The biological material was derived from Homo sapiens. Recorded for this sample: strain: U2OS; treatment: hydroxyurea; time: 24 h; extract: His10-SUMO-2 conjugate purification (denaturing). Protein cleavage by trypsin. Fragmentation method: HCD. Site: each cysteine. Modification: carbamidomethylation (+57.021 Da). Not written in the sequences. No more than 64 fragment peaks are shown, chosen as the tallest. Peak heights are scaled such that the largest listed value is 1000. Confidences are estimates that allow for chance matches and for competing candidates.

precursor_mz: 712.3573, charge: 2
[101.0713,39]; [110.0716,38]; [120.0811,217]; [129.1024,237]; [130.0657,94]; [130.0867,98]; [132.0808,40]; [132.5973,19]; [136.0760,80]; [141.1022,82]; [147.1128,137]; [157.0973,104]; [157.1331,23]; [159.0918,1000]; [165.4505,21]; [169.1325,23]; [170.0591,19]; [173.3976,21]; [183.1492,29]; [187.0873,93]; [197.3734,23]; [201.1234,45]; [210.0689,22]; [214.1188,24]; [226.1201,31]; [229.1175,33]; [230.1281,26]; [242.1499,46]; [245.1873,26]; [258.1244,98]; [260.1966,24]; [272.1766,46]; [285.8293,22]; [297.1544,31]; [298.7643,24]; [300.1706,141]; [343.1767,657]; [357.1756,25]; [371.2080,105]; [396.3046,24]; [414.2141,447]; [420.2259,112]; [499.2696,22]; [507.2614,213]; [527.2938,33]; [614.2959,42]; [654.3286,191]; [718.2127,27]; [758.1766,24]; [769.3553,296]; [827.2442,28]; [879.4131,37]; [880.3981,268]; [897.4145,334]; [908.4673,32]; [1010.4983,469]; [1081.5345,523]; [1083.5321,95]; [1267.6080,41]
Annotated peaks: 101.0713 [immonium Q], 120.0811 [immonium F], 129.1024 [a1], 130.0867 [y1-NH3], 147.1128 [y1], 157.0973 [b1], 159.0918 [immonium W], 230.1281 [int. WA-CO], 242.1499 [int. LQ], 258.1244 [int. WA], 260.1966 [y2], 343.1767 [b2], 357.1756 [int. LQD], 371.2080 [int. WAL], 414.2141 [b3], 420.2259 [y3], 499.2696 [int. WALQ], 507.2614 [y4], 527.2938 [b4], 654.3286 [y5], 769.3553 [y6], 897.4145 [y7], 1010.4983 [y8], 1081.5345 [y9], 1267.6080 [y10]
Call: [Carbamyl]-LWALQDFSCLK - 99%
PTMs: carbamylation on the N-terminus | Elemental formula: C65H98N16O18S | Backbone bonds with an ion: 10 of 10 | Organism: Homo sapiens | Measured neutral mass: 1422.700 Da